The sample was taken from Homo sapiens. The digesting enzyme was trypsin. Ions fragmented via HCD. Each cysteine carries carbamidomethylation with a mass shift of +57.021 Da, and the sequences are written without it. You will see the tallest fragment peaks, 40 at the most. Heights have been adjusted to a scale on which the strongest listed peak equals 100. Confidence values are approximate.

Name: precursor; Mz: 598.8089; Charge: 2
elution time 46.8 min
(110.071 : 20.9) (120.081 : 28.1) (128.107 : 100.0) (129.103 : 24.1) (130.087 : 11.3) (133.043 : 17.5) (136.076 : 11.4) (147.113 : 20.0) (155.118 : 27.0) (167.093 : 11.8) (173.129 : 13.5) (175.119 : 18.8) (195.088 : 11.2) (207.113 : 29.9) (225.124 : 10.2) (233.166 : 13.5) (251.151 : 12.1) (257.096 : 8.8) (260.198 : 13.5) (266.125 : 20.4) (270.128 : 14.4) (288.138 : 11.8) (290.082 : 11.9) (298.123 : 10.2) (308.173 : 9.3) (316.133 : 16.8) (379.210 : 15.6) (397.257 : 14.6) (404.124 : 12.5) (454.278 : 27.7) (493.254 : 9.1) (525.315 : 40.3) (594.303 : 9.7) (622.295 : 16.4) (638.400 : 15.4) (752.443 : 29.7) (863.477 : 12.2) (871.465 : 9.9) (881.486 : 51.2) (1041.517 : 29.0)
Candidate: [+42.0106]-LCENIAGHLK (0.99)
Chemical formula: C51H85N15O16S
Monoisotopic mass: 1195.6019 Da
Mass error: +1.1 ppm
From protein: Catalase (CAT, P04040)
Species: Homo sapiens
Residues the ladder does not order: none
Interpreted peaks:
(110.071 : 20.9) [imm. H] (120.081 : 28.1) [unassigned] (128.107 : 100.0) [a1] (129.103 : 24.1) [y1-H2O] (130.087 : 11.3) [y1-NH3] (133.043 : 17.5) [imm. C(cam)] (136.076 : 11.4) [unassigned] (147.113 : 20.0) [y1] (155.118 : 27.0) [unassigned] (167.093 : 11.8) [int GH-CO] (173.129 : 13.5) [unassigned] (175.119 : 18.8) [unassigned] (195.088 : 11.2) [int GH] (207.113 : 29.9) [unassigned] (225.124 : 10.2) [unassigned] (233.166 : 13.5) [unassigned] (251.151 : 12.1) [int HL] (257.096 : 8.8) [unassigned] (260.198 : 13.5) [y2] (266.125 : 20.4) [int AGH] (270.128 : 14.4) [unassigned] (288.138 : 11.8) [a2] (290.082 : 11.9) [int CE] (298.123 : 10.2) [b2-H2O] (308.173 : 9.3) [int GHL] (316.133 : 16.8) [b2] (379.210 : 15.6) [int IAGH] (397.257 : 14.6) [y3] (404.124 : 12.5) [int CEN] (454.278 : 27.7) [y4] (493.254 : 9.1) [unassigned] (525.315 : 40.3) [y5] (594.303 : 9.7) [unassigned] (622.295 : 16.4) [unassigned] (638.400 : 15.4) [y6] (752.443 : 29.7) [y7] (863.477 : 12.2) [y8-H2O] (871.465 : 9.9) [unassigned] (881.486 : 51.2) [y8] (1041.517 : 29.0) [y9]